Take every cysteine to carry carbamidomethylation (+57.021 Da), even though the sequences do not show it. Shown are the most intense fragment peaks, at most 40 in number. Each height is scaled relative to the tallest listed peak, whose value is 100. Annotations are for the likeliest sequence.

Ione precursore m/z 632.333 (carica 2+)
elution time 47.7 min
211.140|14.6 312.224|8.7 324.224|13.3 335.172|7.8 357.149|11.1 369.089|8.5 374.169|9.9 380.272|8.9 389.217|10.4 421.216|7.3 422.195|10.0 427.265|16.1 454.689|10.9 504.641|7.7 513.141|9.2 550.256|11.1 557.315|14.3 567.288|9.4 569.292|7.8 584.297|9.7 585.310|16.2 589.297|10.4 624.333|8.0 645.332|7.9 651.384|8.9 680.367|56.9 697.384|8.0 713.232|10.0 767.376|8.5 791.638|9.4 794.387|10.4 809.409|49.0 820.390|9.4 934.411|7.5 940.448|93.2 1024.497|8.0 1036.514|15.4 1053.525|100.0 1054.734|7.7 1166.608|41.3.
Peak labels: y4+ (567.288), y5+ (680.367), y6+ (809.409), y7+ (940.448), y8+ (1053.525), y9+ (1166.608), b2+ (211.140), b3+ (324.224), b5+ (584.297), b6+ (697.384), y3-H2O+ (421.216), y3-NH3+ (422.195), y4-NH3+ (550.256), y8-NH3+ (1036.514), internal LME (374.169)
Sequence: PILMELQTYR
Reliability: high
Other candidates: n/a
Theoretical neutral mass: 1262.6693 Da
Intensity explained: 65%
Cleavages seen: 6 of 9
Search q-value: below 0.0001

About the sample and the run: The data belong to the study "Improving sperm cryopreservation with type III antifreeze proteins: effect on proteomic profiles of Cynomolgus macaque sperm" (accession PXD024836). The sample: organism: Macaca fascicularis; material: sperm. Cleavage enzyme: trypsin. Spectra were acquired on timsTOF Pro.